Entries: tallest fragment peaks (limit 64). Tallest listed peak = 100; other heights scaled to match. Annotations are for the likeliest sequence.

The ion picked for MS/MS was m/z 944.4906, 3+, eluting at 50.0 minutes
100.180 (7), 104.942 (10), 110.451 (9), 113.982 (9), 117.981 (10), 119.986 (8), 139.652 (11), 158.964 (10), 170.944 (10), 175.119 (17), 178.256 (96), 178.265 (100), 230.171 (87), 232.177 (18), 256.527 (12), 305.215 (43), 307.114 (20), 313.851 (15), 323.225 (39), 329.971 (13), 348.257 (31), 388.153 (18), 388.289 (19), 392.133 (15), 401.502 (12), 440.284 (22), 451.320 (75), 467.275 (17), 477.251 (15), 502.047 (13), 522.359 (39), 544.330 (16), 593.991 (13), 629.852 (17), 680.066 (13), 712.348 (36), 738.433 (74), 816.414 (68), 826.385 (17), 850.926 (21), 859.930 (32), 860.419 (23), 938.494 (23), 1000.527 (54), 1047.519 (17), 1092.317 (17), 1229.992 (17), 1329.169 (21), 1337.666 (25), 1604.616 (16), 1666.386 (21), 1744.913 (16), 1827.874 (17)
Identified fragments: y1 (451.32), y4 (738.43), b9 2+ (816.41), y6 (1000.53), whole tag (305.22), y2 (522.36), b3 (712.35), b10 2+ (859.93), precursor-H2O 3+ (938.49), a1 (440.28), b10-H2O 2+ (850.93), b5 2+ (629.85), b4 (826.39), b13 2+ (1047.52)
Best candidate: [TMTpro]-YEDNK[TMTpro]GSNDSIFDSEAK[TMTpro] (0.99)
Mods: a TMTpro tag on the N-terminus, a TMTpro tag on K5 and a TMTpro tag on K17; Calculated monoisotopic mass: 2830.4443 Da; Precursor error: +2.0 ppm; Bonds covered: 9 of 16; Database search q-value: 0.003; Measured neutral mass: 2830.450 Da; Residues whose order the peaks leave open: Y1-D3, G6-D9, F12-D13, S14-E15

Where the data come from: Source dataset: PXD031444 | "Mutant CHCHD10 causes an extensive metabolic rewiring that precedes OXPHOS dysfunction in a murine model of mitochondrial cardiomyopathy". Organism(s): Mus musculus. Sample conditions: material: heart. Digestion protease: trypsin. Acquired on Orbitrap Fusion Lumos with HCD.